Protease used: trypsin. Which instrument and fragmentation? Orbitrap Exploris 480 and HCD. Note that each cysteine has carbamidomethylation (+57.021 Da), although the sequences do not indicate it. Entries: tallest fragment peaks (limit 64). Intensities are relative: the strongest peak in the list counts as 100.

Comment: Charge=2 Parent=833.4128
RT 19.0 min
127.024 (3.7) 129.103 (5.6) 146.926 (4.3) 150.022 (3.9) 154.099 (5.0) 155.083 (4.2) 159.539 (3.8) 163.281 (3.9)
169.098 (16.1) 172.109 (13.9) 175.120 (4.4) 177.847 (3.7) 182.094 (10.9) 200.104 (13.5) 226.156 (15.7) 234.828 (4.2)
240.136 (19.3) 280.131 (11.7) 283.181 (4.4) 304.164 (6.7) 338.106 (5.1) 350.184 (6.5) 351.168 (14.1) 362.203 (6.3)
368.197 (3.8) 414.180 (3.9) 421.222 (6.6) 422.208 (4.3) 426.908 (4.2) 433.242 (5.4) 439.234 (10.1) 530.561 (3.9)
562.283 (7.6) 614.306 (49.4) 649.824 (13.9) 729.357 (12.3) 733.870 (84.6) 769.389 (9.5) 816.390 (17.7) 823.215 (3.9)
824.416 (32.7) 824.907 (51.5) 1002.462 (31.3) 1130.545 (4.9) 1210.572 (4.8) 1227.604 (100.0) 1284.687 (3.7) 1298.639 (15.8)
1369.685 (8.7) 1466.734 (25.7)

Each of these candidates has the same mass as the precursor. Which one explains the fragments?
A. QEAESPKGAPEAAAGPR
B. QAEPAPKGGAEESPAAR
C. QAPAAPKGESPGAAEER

It is C, QAPAAPKGESPGAAEER. Tally of matched b and y ions: 2 for A, 5 for B and 17 for C.

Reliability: high
Matched peaks: 1227.604 = y12, 733.870 = y15 2+, 824.907 = precursor-NH3 2+, 614.306 = y12 2+, 824.416 = precursor-H2O 2+, 1002.462 = y10, 1466.734 = y15, 240.136 = int APA, 816.390 = y8, 169.098 = int AP, 1298.639 = y13, 226.156 = int PK, 351.168 = b4-NH3, 172.109 = a2, 649.824 = y13 2+, 200.104 = b2, 729.357 = y7, 280.131 = b3-NH3, 182.094 = b2-H2O, 439.234 = b5, 769.389 = y16 2+, 1369.685 = y14, 304.164 = y2, 421.222 = b5-H2O, 350.184 = b4-H2O, 1130.545 = y11, 1210.572 = y12-NH3, 175.120 = y1, 422.208 = b5-NH3, 155.083 = int PG, 368.197 = b4